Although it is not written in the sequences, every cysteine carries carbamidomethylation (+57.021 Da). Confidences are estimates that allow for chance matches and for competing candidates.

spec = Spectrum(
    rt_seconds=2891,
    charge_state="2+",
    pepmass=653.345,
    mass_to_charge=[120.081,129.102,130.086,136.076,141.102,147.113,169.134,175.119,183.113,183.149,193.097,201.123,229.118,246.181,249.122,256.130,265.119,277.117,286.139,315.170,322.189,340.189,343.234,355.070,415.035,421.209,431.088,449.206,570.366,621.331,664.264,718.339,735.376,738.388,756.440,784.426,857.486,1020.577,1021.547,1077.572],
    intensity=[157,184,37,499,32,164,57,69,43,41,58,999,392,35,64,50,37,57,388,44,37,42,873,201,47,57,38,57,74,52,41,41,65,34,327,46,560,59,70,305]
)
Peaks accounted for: 201.123 a2, 343.234 y3, 857.486 y7, 136.076 Imm-Y, 229.118 b2, 286.139 b3, 756.440 y6, 1077.572 y9, 129.102 y1-H2O, 147.113 y1, 570.366 y5, 421.209 a4, 449.206 b4, 130.086 y1-NH3, 265.119 internal YT, 246.181 y2
Leading candidate: DLGYTWNIPVK (prob. 0.99)
Modified residues: none; Share of listed intensity explained: 78%; From protein: Glutamyl aminopeptidase (ENPEP, Q07075); Position in protein: 574-584; Species: Homo sapiens; Neutral mass: 1304.675 Da; Stretches of unproven order: D1-L2, N7-I8

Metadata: The material is from Homo sapiens. Fragmentation mode: HCD.